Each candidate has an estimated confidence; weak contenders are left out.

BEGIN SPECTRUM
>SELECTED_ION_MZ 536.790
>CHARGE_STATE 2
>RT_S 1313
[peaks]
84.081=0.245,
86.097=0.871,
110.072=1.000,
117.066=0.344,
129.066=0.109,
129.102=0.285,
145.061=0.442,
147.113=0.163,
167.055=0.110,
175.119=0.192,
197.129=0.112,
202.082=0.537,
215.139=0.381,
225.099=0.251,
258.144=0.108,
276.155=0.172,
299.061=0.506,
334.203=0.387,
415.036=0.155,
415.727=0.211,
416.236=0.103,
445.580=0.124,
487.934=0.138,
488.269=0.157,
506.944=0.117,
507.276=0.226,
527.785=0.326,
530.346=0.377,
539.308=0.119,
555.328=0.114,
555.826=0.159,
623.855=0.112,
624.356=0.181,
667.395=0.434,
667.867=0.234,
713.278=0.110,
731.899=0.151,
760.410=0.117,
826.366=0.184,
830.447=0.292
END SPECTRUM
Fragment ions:
m/z 84.081: immonium K-NH3
m/z 86.097: immonium L/I
m/z 129.102: y1-H2O
m/z 147.113: y1
m/z 215.139: a2
m/z 415.727: y8^2
m/z 527.785: prec-H2O^2
m/z 530.346: y4
m/z 830.447: y8
Top hit: ELGGADNIRK, probability 90%
Mods: none | Molecular formula: C44H77N15O16 | Matched intensity: 30% | From protein: ADP-ribosylation factor-like protein 15 (ARL15, Q9NXU5) | Observed mass: 1071.565 Da

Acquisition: Source organism: Homo sapiens. The sample: strain: HEK293; material: cell lysate; extract: GFP-Trap affinity pull-down. Digestion: trypsin. The mass spectrometer used was Q Exactive HF-X, with HCD as the fragmentation method.